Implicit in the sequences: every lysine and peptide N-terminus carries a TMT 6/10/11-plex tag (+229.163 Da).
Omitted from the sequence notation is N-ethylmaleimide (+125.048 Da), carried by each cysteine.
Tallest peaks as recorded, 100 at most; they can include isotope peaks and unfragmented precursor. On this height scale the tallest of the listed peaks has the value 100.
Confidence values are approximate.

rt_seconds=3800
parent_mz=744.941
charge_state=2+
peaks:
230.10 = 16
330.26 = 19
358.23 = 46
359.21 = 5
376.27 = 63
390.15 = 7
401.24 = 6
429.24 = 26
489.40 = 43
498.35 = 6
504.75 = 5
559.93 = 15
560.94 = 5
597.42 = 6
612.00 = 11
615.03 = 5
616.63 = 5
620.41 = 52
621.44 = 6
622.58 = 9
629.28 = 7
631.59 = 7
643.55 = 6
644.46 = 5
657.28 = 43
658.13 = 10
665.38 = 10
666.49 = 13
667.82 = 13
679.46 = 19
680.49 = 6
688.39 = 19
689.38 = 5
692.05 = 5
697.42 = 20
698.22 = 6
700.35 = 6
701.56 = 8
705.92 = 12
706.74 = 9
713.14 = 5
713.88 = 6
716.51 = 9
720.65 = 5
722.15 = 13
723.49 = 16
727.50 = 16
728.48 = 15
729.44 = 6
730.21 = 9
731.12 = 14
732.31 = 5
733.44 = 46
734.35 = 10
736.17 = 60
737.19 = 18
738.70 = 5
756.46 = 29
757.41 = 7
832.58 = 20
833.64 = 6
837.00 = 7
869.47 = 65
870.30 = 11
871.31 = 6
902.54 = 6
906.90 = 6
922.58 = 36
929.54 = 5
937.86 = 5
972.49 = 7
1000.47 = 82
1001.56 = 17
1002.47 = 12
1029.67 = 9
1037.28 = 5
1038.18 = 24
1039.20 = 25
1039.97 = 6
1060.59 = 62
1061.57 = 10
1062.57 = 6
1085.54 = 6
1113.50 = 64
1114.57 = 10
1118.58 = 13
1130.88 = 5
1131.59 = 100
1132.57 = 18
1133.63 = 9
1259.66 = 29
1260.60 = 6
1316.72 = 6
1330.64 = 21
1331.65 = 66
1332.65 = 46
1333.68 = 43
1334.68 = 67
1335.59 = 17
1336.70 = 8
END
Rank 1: QACVLMIK
Estimated probability: 99%
Could also be: none in contention
Mods: only the fixed ones; Chemical formula: C61[13C]8H119N13[15N]2O16S2; Calculated mass: 1487.8610 Da; Explained intensity: 51%; Backbone bonds with an ion: 7 of 7; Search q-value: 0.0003; Protein's organism: Mus musculus; Order not fixed by the main ion series: none
Peak annotations:
330.26 a1
358.23 b1
376.27 y1
401.24 a2
429.24 b2
489.40 y2
620.41 y3
621.44 y3 isotope
629.28 a3
657.28 b3
658.13 b3 isotope
733.44 y4
734.35 y4 isotope
736.17 precursor-H2O++
756.46 b4
757.41 b4 isotope
832.58 y5
833.64 y5 isotope
869.47 b5
870.30 b5 isotope
972.49 a6
1000.47 b6
1001.56 b6 isotope
1060.59 y6
1061.57 y6 isotope
1085.54 a7
1113.50 b7
1131.59 y7
1132.57 y7 isotope

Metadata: The sample originates from Mus musculus. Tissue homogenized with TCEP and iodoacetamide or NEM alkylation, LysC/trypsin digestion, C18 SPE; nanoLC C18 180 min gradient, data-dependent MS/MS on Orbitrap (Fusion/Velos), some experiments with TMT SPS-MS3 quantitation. enzyme=trypsin. Note that the data were acquired on LTQ Orbitrap Velos with CID fragmentation. Low-resolution MS/MS; allow 0.5 m/z on fragment masses.